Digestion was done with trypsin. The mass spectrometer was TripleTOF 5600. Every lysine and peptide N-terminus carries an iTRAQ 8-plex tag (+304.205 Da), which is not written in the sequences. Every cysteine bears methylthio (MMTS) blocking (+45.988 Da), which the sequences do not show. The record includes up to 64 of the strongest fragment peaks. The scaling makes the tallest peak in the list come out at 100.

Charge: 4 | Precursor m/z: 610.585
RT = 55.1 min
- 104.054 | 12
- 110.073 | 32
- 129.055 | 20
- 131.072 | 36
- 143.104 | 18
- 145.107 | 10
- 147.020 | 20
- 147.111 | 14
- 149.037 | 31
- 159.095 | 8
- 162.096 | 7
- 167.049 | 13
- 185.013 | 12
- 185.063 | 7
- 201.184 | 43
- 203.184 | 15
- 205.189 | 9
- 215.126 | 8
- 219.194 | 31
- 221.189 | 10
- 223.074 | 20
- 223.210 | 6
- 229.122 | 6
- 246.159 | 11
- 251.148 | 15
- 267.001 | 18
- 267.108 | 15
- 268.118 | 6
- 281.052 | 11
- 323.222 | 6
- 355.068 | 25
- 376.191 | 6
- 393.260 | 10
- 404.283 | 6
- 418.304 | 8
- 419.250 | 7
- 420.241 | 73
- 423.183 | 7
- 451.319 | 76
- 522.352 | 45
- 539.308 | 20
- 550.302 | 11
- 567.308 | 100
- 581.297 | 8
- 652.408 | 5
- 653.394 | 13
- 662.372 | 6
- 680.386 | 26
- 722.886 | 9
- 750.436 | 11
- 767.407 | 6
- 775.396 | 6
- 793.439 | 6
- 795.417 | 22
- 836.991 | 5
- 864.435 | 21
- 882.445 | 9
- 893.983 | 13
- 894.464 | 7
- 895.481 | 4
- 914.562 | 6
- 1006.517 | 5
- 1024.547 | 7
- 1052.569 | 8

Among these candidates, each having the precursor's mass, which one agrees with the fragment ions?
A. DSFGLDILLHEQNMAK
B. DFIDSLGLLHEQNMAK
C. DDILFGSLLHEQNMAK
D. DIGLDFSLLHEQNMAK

Final answer: B, DFIDSLGLLHEQNMAK.

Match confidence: 99%
Interpreted peaks: 451.319 = y1, 522.352 = y2, 653.394 = y3, 895.481 = y5, 1024.547 = y6, 581.297 = y7(2+), 722.886 = y10(2+), 420.241 = b1, 567.308 = b2, 680.386 = b3, 795.417 = b4, 882.445 = b5, 1052.569 = b7, 893.983 = b13(2+), 1006.517 = y6-18, 662.372 = b3-18, 864.435 = b5-18, 539.308 = a2, 652.408 = a3, 251.148 = int LH, 267.108 = int HE, 104.054 = imm. M, 110.073 = imm. H